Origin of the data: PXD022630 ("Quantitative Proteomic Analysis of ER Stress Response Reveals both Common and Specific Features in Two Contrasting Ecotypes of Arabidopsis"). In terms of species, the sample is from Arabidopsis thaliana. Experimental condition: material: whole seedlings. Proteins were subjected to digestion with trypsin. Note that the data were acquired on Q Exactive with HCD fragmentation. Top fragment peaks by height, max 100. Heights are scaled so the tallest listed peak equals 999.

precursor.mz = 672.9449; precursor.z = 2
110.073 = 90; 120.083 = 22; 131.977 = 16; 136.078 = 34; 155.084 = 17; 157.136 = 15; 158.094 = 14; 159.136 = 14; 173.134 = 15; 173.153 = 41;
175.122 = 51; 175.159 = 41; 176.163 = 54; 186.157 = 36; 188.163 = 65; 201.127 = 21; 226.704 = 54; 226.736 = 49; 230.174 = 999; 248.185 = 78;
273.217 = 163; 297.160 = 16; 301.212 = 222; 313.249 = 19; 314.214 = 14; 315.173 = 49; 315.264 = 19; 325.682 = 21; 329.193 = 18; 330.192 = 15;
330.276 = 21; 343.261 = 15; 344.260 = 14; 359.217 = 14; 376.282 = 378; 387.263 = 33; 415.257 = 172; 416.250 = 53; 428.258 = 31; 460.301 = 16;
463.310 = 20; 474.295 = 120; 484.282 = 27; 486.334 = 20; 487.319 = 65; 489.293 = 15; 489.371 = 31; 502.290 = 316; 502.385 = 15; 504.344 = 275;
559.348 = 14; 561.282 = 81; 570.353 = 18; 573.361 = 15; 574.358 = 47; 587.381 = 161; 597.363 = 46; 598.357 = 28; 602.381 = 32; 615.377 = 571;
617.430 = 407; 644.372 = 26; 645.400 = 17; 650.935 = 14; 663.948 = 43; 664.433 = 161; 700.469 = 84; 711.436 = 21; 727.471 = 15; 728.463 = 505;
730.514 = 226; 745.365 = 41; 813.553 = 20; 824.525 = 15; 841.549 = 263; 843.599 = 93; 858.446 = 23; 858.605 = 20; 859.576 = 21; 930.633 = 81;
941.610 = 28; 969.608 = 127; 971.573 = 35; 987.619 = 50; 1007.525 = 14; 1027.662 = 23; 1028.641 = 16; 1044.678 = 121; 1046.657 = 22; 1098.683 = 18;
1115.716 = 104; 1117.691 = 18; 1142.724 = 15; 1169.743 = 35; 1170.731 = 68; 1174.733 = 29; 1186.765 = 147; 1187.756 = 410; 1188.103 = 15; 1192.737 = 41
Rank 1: [TMT6plex]-ANSLILQK[TMT6plex]
Conf.: 0.99
Competing matches: none
Mods: a TMT 6/10/11-plex tag on the N-terminus and a TMT 6/10/11-plex tag on K8; Molecular formula: C55[13C]8H111N13[15N]2O16; Explained intensity: 70%; Measured neutral mass: 1343.875 Da; Stretches of unproven order: none
Identified fragments: 173.134 is SL-CO internal | 201.127 is SL internal | 230.174 is whole tag | 273.217 is a(1)+ | 297.160 is NSL-H2O internal | 301.212 is b(1)+ | 314.214 is SLI internal | 315.173 is NSL internal | 376.282 is y(1)+ | 387.263 is a(2)+ | 415.257 is b(2)+ | 428.258 is NSLI internal | 474.295 is a(3)+ | 484.282 is b(3)-H2O+ | 486.334 is y(2)-H2O+ | 487.319 is y(2)-NH3+ | 502.290 is b(3)+ | 504.344 is y(2)+ | 587.381 is a(4)+ | 597.363 is b(4)-H2O+ | 598.357 is b(4)-H2O+ 13C | 615.377 is b(4)+ | 617.430 is y(3)+ | 664.433 is parent-NH3++ | 700.469 is a(5)+ | 711.436 is b(5)-NH3+ | 728.463 is b(5)+ | 730.514 is y(4)+ | 813.553 is a(6)+ | 824.525 is b(6)-NH3+ | 841.549 is b(6)+ | 843.599 is y(5)+ | 930.633 is y(6)+ | 941.610 is a(7)+ | 969.608 is b(7)+ | 1044.678 is y(7)+